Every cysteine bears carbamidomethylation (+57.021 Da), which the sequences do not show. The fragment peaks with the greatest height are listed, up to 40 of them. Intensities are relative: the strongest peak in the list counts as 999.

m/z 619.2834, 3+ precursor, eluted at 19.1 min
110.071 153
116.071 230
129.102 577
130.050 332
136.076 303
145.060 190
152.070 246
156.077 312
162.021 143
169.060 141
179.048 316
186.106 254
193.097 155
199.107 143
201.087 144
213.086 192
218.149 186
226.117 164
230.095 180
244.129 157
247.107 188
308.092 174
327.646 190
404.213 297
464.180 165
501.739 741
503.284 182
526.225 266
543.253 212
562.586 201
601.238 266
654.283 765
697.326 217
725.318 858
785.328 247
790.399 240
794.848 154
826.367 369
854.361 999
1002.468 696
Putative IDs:
#1 [Gln->pyro-Glu]-QREEQAEPDGTEVADKA (99%)
Modified residues: cyclisation to pyroglutamate on the N-terminus
Theoretical neutral mass: 1854.8232 Da
Bond coverage: 9 of 16
Stretches of unproven order: Q1-R2, P8-D9, G10-E12, A14-D15, K16-A17
Ion assignments:
- y(2), 218.149
- y(4), 404.213
- y(5), 503.284
- y(8), 790.399
- y(10), 1002.468
- y(10)++, 501.739
- y(15)++, 794.848
- b(4), 526.225
- b(5), 654.283
- b(5)++, 327.646
- b(6), 725.318
- b(7), 854.361
- a(6), 697.326
- a(7), 826.367
- internal AE, 201.087
- internal PD, 213.086
- internal DK, 244.129
- internal REEQ, 543.253

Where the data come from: Material from Homo sapiens was analysed. Conditions of this sample: material: urine; clinical group: healthy; extract: endogenous peptide fraction (ultrafiltrate); fraction: fraction 6; method: LC-MS/MS, Q Exactive. Peptide fragmentation: HCD.